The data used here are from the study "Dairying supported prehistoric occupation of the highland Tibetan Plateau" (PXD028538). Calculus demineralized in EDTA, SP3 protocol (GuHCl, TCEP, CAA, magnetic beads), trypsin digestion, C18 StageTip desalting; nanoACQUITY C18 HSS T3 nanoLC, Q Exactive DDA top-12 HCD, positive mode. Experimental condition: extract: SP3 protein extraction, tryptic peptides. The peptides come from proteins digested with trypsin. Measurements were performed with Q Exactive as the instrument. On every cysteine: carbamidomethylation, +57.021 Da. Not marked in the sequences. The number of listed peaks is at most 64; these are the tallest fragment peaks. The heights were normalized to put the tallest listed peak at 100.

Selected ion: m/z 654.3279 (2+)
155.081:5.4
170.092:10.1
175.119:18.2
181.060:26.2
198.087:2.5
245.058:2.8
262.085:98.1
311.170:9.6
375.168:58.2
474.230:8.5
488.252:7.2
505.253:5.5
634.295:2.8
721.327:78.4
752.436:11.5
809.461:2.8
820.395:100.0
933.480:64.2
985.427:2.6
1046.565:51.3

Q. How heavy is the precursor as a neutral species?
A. The value is 1306.641 Da, the product of (m/z − 1.00728) and 2.

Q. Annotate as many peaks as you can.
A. 175.119 [y1 +R]; 505.253 [y4 +CVA]; 634.295 [y5 +E]; 721.327 [y6 +S]; 820.395 [y7 +V]; 933.480 [y8 +L]; 1046.565 [y9 +L]; 262.085 [b2 +NM(ox)]; 375.168 [b3 +L]; 488.252 [b4 +L]; 198.087 [b2-CH4SO]; 245.058 [b2-NH3]; 311.170 [b3-CH4SO]

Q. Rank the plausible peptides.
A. NM(ox)LLVSECVAR
Assignment confidence: 99%

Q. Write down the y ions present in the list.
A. y1, y4, y5, y6, y7, y8 and y9.